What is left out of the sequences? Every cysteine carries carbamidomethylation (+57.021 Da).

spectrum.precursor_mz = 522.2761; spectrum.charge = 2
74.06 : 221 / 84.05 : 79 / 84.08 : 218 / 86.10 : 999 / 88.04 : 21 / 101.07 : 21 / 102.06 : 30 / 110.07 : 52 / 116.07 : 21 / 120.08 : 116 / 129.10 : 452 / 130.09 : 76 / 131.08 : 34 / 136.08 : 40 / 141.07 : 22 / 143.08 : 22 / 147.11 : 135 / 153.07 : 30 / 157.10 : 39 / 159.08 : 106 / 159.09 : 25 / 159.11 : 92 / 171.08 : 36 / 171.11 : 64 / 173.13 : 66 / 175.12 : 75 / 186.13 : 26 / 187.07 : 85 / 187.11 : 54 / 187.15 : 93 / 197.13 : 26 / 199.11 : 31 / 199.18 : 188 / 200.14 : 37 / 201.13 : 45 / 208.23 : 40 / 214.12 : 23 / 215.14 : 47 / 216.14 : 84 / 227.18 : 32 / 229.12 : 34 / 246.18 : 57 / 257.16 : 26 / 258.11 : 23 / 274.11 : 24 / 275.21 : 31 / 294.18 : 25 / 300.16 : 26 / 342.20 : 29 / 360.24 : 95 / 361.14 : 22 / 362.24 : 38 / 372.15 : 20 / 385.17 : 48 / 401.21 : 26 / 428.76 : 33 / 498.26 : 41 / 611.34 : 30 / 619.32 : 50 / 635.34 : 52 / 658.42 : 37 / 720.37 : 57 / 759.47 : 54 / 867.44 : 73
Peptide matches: not identified

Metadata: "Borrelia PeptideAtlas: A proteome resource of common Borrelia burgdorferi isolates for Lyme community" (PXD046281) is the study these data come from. The sample was prepared from Borreliella burgdorferi. Sample details: strain: B31; time: stationary phase; method: Q Exactive.